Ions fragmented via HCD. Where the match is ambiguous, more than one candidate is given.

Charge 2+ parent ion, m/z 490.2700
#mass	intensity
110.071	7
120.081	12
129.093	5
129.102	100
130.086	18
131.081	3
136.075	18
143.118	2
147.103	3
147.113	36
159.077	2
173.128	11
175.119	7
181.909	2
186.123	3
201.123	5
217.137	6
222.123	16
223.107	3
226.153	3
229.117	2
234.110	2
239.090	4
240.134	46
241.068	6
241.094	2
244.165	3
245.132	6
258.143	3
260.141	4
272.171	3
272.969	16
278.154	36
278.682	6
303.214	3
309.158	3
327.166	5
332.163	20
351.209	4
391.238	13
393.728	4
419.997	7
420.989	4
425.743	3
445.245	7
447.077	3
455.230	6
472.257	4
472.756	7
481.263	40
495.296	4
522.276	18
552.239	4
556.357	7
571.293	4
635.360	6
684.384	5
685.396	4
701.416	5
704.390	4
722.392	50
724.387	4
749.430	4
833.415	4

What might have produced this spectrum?
EKSLMIMK (0.99)

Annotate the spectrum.
- y1-H2O, 129.102
- y6, 722.392
- b2-H2O, 240.134
- p-H2O++, 481.263
- y1, 147.113
- y2, 278.154
- int(SLM), 332.163
- y4, 522.276
- y1-NH3, 130.086
- y3, 391.238
- int(SL-CO), 173.128
- int(SLMI), 445.245
- int(LM), 245.132
- int(LM-CO), 217.137
- y5, 635.360
- int(SL), 201.123
- b6-H2O, 684.384
- b3-H2O, 327.166
- b5-H2O, 571.293
- y6-H2O, 704.390
- y2-H2O, 260.141
- b7, 833.415
- y7++, 425.743
- b2, 258.143

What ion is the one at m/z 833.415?
Peak at m/z 833.415, assigned b7: the first 7 residues (EKSLMIM), charge 1+.

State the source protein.
MTOR-associated protein MEAK7 (MEAK7, Q6P9B6), residues 105 to 112.